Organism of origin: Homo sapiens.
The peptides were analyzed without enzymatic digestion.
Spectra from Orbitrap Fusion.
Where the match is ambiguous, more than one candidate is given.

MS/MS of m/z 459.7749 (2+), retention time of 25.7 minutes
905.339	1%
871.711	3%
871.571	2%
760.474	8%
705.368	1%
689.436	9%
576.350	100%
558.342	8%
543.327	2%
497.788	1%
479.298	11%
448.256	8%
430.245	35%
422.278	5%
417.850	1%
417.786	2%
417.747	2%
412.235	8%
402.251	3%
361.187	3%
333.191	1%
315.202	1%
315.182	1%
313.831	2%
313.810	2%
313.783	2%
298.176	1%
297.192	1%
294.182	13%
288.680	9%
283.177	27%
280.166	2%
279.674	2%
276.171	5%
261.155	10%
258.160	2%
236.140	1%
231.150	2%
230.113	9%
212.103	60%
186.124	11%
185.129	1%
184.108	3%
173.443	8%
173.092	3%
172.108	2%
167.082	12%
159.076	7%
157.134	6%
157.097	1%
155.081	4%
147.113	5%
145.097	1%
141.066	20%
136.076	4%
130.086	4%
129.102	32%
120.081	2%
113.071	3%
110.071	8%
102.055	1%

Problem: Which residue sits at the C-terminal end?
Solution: Residue: lysine (K).

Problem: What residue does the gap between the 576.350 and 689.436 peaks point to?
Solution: A gap of 113.086 fits leucine or isoleucine (L/I), residue mass 113.084.

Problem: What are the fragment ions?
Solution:
y1+ +K	147.11
y2+ +F	294.18
y3+ +K	422.28
y4+ +G	479.30
y5+ +P	576.35
y5++	288.68
y6+ +L	689.44
y7+ +A	760.47
b2+ +GT	159.08
b3+ +A	230.11
y1-H2O+	129.10
y1-NH3+	130.09
y2-H2O+	276.17
y5-NH3++	280.17
b2-H2O+	141.07
b3-H2O+	212.10
internal TA-CO	145.10
internal PG	155.08
internal AL-CO	157.13
internal TA	173.09
internal AL	185.13
internal GK	186.12
internal PGK	283.18
internal GKF	333.19
internal PGKF	430.25
Imm-F	120.08

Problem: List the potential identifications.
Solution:
* GTALPGKFK (99%)

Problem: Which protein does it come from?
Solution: 1,4-alpha-glucan-branching enzyme (GBE1, Q04446), residues 639 to 647.